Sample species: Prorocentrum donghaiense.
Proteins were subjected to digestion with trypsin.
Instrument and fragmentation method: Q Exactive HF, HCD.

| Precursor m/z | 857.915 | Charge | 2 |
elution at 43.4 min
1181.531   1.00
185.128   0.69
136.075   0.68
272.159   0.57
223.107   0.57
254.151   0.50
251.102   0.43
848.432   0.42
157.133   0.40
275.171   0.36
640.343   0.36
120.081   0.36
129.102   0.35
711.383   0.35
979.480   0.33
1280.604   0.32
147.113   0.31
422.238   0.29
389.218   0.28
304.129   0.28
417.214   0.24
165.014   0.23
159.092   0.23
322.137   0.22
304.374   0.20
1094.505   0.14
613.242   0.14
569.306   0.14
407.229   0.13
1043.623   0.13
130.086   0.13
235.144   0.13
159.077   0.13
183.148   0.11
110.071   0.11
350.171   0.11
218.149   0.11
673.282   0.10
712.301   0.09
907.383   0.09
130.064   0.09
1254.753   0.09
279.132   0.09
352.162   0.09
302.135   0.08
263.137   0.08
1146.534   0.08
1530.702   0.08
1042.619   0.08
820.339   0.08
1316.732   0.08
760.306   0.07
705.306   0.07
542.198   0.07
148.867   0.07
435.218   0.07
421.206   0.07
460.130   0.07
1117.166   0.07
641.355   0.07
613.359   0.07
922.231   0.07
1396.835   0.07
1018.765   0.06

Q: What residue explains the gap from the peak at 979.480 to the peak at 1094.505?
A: The gap is 115.025, which matches aspartate (D), residue mass 115.027.

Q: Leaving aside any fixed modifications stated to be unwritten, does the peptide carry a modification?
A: None to report.

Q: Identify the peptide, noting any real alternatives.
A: LASYVSDMHAAFFGAK
Probability: 0.99

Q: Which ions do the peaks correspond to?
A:
147.113	y1
218.149	y2
275.171	y3
422.238	y4
569.306	y5
640.343	y6
711.383	y7
848.432	y8
979.480	y9
1094.505	y10
1181.531	y11
1280.604	y12
1530.702	y14
185.128	b2
272.159	b3
435.218	b4
1146.534	b11
129.102	y1-H2O
130.086	y1-NH3
254.151	b3-H2O
417.214	b4-H2O
157.133	a2
407.229	a4
159.077	internal-AS
223.107	internal-SY-CO
235.144	internal-YV-CO
251.102	internal-SY
263.137	internal-YV
302.135	internal-VSD
304.129	internal-ASY-H2O
322.137	internal-ASY
350.171	internal-SYV
352.162	internal-FFG
421.206	internal-ASYV
110.071	imm. H
120.081	imm. F
136.075	imm. Y

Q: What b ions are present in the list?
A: b2, b3, b4 and b11.

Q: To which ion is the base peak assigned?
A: What appears at m/z 1181.531 is y11, namely the last 11 residues (SDMHAAFFGAK), charge 1+.

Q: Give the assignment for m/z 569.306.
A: What appears at m/z 569.306 is y5, namely the last 5 residues (FFGAK), charge 1+.

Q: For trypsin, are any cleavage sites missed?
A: Missed cleavages: none.